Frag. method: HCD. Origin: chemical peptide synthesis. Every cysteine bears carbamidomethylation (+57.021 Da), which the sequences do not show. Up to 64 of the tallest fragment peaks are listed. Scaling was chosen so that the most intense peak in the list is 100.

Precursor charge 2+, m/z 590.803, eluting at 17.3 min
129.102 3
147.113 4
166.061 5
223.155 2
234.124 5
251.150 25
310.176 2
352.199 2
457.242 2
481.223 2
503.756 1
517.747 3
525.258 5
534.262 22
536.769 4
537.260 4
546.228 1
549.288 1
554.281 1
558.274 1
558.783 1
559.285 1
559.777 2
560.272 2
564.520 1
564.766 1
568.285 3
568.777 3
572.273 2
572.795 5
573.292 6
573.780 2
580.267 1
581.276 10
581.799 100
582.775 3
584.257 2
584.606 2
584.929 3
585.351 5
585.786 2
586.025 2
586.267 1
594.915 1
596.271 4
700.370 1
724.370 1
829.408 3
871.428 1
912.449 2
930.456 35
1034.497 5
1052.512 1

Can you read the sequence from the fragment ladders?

The precursor ion (m/z 590.803, charge 2+) has a neutral mass of 1179.591 Da.

y ions: C-terminus first, starting mass water plus a proton (19.018):
y1 147.113: +128.095 = K
y2 310.176: +163.063 = Y
y3 457.242: +147.066 = F
y5 700.370: +243.128 = a gap consistent with D + K, or R + S
y6 829.408: +129.038 = E
y7 930.456: +101.048 = T
The whole peptide (MH+) lies 250.14 above the last y ion, matching a gap consistent with H + L/I

b ladder (N-terminus first), start = proton (1.007):
b2 251.150: +250.143 = a gap consistent with H + L/I
b3 352.199: +101.049 = T
b5 596.271: +244.072 = a gap consistent with D + E, or M(+15.99) + P
b6 724.370: +128.099 = K
b7 871.428: +147.058 = F
b8 1034.497: +163.069 = Y
Going from the last b ion to the whole peptide (MH+ minus water): 128.09 = K

Given the precursor mass, the b ion at 596.271 and the y ion at 700.370 break bonds that are 115.03 apart: D

Reading, N- to C-terminus: <250.143>TEDKFYK (unresolved stretches are given as masses).

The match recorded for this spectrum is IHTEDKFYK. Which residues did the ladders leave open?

Gap 250.143 -> IH (250.143)
Its calculated mass is 1179.592 Da, and the precursor gives 1179.591.

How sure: 0.99
Matched peaks: y1 at 147.113; y2 at 310.176; y3 at 457.242; y5 at 700.370; y6 at 829.408; y7 at 930.456; y8++ at 534.262; b2 at 251.150; b3 at 352.199; b5 at 596.271; b6 at 724.370; b7 at 871.428; b8 at 1034.497; b8++ at 517.747; y1-H2O at 129.102; y7-H2O at 912.449; y8-H2O++ at 525.258; a2 at 223.155; parent-H2O++ at 581.799